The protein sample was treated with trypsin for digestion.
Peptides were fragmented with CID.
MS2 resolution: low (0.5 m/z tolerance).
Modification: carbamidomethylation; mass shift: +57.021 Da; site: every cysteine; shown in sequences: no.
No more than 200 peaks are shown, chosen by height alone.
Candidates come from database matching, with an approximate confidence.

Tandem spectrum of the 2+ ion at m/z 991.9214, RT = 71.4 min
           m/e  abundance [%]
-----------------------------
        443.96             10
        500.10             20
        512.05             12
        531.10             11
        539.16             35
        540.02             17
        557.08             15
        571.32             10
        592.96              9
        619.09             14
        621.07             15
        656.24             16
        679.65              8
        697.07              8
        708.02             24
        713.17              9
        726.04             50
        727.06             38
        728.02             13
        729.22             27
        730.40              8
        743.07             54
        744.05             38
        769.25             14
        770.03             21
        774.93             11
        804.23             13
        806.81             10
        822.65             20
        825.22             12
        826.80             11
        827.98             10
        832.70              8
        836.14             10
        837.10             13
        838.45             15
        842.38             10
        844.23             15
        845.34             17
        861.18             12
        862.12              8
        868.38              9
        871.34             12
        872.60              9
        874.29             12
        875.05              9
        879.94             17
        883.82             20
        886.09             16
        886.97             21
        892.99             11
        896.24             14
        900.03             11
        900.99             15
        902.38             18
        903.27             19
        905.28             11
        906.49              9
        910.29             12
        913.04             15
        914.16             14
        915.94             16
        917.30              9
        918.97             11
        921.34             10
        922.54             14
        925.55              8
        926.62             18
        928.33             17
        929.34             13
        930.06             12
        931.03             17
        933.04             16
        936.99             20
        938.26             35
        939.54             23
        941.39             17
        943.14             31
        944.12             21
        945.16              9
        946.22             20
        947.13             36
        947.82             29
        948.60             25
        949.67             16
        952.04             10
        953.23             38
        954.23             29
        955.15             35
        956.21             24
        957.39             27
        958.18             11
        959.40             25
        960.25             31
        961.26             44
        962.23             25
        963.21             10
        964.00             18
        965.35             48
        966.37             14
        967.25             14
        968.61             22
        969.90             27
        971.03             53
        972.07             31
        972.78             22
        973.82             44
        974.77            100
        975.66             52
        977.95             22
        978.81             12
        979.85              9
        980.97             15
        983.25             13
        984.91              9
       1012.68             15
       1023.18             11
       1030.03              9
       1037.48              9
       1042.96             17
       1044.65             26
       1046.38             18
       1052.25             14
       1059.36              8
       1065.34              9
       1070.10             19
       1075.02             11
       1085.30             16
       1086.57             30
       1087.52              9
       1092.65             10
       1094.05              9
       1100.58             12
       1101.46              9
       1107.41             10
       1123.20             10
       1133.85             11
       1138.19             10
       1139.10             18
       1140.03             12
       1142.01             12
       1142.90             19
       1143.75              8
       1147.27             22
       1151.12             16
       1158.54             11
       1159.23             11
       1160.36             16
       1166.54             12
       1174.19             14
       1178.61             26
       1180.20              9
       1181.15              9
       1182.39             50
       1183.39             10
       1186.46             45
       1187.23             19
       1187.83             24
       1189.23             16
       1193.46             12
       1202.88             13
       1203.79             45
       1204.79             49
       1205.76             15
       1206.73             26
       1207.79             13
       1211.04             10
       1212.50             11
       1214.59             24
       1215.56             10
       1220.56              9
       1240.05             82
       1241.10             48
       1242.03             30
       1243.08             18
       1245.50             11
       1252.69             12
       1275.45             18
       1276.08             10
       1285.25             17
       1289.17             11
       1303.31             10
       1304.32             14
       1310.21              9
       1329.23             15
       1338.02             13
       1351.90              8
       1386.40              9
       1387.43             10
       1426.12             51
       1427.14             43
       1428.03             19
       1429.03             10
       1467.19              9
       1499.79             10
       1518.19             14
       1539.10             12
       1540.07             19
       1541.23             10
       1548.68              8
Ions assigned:
  592.96 y5
  708.02 y6 +D
  836.14 y7 +Q
  936.99 y8 +T
  1139.10 y10 +SD
  1240.05 y11 +T
  1426.12 y12 +W
  443.96 b4
  557.08 b5 +L
  743.07 b6 +W
  844.23 b7 +T
  931.03 b8 +S
  1147.27 b10 +DT
  726.04 b6-NH3
  1140.03 y10 13C
  1241.10 y11 13C
  1427.14 y12 13C
Peptide matches:
1. DNLTLWTSDTQDQMDEA 0.90
Chemical formula: C81H123N21O35S
Matched intensity: 13%
Bond coverage: 9 of 16
Measured neutral mass: 1981.828 Da